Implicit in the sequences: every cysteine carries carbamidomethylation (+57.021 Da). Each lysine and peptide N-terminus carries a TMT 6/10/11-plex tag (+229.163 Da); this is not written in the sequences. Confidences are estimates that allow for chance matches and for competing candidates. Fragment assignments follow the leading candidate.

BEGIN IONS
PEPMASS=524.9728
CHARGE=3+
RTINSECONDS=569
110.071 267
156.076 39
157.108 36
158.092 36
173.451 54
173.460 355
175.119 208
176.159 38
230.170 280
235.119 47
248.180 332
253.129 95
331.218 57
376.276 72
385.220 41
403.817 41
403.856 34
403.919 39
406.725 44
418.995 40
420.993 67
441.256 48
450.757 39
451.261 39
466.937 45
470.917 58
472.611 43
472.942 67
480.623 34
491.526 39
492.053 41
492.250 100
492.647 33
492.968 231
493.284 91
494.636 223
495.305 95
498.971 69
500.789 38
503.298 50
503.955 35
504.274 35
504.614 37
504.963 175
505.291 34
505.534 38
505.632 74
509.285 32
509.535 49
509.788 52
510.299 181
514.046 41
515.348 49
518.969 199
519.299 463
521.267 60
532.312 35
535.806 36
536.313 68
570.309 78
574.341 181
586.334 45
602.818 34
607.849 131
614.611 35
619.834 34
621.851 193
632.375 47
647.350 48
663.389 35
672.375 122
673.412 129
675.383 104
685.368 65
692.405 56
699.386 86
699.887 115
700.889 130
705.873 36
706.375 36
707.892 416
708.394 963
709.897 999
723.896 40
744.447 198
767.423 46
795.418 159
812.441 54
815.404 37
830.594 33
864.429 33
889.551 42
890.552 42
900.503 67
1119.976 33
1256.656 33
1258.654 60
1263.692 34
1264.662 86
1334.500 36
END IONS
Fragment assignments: y1 at 175.119, y3 at 692.405, y5 at 900.503, y5^2 at 450.757, y7^2 at 535.806, y8^2 at 586.334, y9^2 at 621.851, b1 at 331.218, b3 at 503.298, b4 at 574.341, b5 at 673.412, b6 at 744.447, b7^2 at 441.256, b8^2 at 521.267, b9^2 at 699.887, y1-H2O at 157.108, y1-NH3 at 158.092, y2-NH3 at 515.348, y3-NH3 at 675.383, y4-NH3 at 812.441, y4-NH3^2 at 406.725, parent-H2O^3 at 518.969, parent-NH3^3 at 519.299, immonium H at 110.071, whole tag at 230.170, y5^2 13C at 451.261
Rank 1: TATAVAHCKR - 0.99
Calculated mass: 1571.8972 Da; Precursor error: -0.4 ppm; Matched intensity: 29%; Source protein: Small ribosomal subunit protein uS9 (RPS16, P62249); Organism: Homo sapiens; Observed mass: 1571.897 Da; Residues the ladder does not order: none

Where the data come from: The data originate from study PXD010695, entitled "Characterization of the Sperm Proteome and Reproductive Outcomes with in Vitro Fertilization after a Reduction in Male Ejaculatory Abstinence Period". The specimen is from Homo sapiens. Conditions of this sample: material: sperm from semen; clinical group: normal. Digestion protease: trypsin. Measured on Orbitrap Fusion (HCD).